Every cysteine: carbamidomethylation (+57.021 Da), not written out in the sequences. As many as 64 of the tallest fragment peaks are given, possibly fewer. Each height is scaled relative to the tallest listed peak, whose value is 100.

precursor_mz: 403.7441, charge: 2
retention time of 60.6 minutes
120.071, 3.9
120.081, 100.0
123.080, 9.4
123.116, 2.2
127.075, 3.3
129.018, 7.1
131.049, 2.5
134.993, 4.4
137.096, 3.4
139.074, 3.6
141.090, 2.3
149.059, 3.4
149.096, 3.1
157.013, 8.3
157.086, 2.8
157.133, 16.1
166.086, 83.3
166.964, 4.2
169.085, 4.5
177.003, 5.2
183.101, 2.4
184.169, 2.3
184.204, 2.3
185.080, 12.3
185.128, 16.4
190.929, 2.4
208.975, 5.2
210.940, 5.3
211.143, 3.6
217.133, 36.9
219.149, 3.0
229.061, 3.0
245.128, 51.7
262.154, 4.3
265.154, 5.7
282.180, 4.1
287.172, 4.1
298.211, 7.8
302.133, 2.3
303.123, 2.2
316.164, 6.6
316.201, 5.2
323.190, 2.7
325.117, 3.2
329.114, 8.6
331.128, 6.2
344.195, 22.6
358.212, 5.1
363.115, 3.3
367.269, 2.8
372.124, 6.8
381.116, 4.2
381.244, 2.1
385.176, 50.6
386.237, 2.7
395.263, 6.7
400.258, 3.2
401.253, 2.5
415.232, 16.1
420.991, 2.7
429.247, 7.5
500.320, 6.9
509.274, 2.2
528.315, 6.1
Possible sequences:
- ALIPFVF (probable)
Modifications: none; Bonds covered: 5 of 6; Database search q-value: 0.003; Neutral mass: 805.474 Da; Order not fixed by the main ion series: A1-L2
Matched peaks:
  120.081 Imm-F
  166.086 y1
  344.195 int PFV
  185.128 b2
  157.133 a2
  298.211 b3
  395.263 b4
  265.154 y2
  358.212 int IPF
  367.269 a4
  509.274 y4

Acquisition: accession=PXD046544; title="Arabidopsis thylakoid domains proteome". The biological source of the sample is Arabidopsis thaliana. Experimental condition: strain: Col-0; genotype: wild type; material: thylakoid stroma lamellae fraction. Proteolysis was carried out with trypsin. Fragmentation by HCD; spectra measured on Q Exactive.